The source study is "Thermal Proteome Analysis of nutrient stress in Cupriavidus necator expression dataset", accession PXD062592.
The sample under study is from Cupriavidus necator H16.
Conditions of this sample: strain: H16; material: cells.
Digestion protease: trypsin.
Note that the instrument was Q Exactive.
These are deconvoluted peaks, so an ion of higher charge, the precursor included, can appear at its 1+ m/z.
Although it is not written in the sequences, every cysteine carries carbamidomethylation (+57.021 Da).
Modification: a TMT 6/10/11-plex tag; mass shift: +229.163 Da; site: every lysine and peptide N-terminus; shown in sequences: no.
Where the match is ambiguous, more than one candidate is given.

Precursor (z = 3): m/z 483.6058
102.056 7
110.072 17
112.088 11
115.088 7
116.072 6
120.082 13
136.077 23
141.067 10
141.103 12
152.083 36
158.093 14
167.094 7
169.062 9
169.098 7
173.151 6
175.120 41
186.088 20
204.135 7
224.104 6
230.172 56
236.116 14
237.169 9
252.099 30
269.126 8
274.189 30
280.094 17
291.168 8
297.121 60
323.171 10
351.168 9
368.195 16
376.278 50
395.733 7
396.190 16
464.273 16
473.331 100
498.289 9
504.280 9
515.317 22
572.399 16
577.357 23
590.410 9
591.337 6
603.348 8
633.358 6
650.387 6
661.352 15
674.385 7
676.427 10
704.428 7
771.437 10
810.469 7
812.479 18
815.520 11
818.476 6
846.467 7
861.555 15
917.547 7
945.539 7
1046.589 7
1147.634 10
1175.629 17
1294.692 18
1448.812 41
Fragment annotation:
102.056  Imm-E
112.088  Imm-R-NH3
136.077  Imm-Y
158.093  y1-NH3
175.120  y1
230.172  intact tag
274.189  y2
464.273  b6-H2O++
498.289  b2-NH3
504.280  y4
515.317  b2
603.348  y5
650.387  a3
661.352  b3-NH3
674.385  y6
771.437  y7
818.476  a5
846.467  b5
917.547  a6
945.539  b6
1046.589  b7
1147.634  a8
1175.629  b8
1448.812  precursor
Candidate peptides: {"ERYPAVTEVR": "secure"}
Modified residues: only the fixed ones
Calculated mass: 1447.7986 Da
Intensity explained: 37%
Cleavages seen: 8 of 9
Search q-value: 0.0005
Protein match: Phosphoribosyltransferase (H16_A2353, Q0K973)
Position in protein: 119-128
Residues whose order the peaks leave open: E1-R2